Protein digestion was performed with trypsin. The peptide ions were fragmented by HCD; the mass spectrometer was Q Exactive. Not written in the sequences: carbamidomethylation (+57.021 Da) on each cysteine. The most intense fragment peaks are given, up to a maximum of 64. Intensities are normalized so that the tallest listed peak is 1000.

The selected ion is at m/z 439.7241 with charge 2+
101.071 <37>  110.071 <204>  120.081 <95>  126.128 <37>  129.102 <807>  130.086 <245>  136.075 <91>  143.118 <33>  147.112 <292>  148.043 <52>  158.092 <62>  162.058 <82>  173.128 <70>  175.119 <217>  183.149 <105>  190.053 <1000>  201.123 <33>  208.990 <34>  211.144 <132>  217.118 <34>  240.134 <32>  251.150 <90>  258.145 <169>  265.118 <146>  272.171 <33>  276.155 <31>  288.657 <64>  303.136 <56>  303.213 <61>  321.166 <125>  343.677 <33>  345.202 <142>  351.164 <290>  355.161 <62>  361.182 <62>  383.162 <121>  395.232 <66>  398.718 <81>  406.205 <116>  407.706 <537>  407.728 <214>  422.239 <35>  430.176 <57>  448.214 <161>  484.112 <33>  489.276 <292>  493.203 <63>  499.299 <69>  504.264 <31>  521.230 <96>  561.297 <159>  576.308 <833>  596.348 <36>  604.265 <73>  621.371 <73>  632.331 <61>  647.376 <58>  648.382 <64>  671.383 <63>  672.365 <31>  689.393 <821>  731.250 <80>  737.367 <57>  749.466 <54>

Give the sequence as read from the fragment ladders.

Given a precursor m/z of 439.7241 and a charge of 2+, the neutral mass equals 877.434 Da.

y ions read from the C-terminal end; the starting point is water plus a proton (19.018):
y1 147.112: +128.094 = K
y2 303.213: +156.101 = R
y 489.276: +186.063 = possibly W, or A + D, or E + G (order not shown)
y 576.308: +87.032 = S
y 689.393: +113.085 = L/I
What is left from the last y ion to MH+: 189.05 = M(+15.99) with the terminal +42.01

From the N-terminus, the b series, with one proton (1.007) as its origin:
b1 190.053: +189.046 = M(+15.99) with the terminal +42.01
b2 303.136: +113.083 = L/I

Sequence with mass gaps: (ac)-M(ox)LS<gap 186.063>RK. L = Leu or Ile.

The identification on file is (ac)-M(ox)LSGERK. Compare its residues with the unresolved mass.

Gap 186.063 -> GE (186.064)
The peptide's calculated mass is 877.433 Da.

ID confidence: 99%
Annotated peaks: 190.053 b1 | 576.308 y5 | 689.393 y6 | 129.102 y1-H2O | 489.276 y4 | 147.112 y1 | 130.086 y1-NH3 | 258.145 LSG internal | 345.202 y6^2 | 162.058 a1 | 173.128 LS-CO internal | 288.657 y5^2 | 671.383 y6-H2O | 303.213 y2 | 303.136 b2 | 201.123 LS internal | 240.134 LSG-H2O internal | 672.365 y6-NH3